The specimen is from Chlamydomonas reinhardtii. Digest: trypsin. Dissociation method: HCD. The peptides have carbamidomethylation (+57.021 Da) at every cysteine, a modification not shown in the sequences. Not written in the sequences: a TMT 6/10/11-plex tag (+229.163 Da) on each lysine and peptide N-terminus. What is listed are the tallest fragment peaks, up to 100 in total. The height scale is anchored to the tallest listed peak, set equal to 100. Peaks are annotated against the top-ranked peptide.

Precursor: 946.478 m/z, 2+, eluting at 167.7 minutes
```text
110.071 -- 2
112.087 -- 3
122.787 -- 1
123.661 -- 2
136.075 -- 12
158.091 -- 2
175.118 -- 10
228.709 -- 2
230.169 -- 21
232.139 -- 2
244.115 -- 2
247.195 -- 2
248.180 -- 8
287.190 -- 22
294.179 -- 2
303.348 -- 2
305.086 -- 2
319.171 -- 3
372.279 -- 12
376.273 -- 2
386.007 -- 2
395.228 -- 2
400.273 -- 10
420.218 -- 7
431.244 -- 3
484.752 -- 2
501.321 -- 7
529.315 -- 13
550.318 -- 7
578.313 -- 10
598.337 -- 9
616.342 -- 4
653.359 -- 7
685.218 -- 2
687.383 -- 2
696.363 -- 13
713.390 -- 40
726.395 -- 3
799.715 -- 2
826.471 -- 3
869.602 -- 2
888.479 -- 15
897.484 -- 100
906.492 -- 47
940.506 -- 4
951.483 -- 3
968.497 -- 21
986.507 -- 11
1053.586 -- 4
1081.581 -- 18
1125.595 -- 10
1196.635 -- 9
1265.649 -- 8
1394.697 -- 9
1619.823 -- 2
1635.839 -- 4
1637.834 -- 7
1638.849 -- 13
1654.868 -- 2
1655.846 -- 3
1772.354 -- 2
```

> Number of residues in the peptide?
17 residues.

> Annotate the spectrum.
175.118 -> y1 +R; 232.139 -> y2 +G; 319.171 -> y3 +S; 420.218 -> y4 +T; 616.342 -> y6 +PV; 713.390 -> y7 +P; 826.471 -> y8 +L; 1125.595 -> y12; 1196.635 -> y13 +A; 287.190 -> b1 +G; 400.273 -> b2 +L; 529.315 -> b3 +E; 158.091 -> y1-NH3; 696.363 -> y7-NH3; 1265.649 -> y14-H3PO4; 1394.697 -> y15-H3PO4; 598.337 -> b4-H3PO4; 726.395 -> b6-H3PO4; 968.497 -> b9-H3PO4; 1081.581 -> b10-H3PO4; 372.279 -> a2; 501.321 -> a3; 897.484 -> parent-H3PO4^2+; 294.179 -> internal PPV; 395.228 -> internal PPVT; 112.087 -> immonium R-NH3; 230.169 -> whole tag

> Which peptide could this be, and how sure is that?
GLES[Phospho]AGGGQLPPVTSGR - firm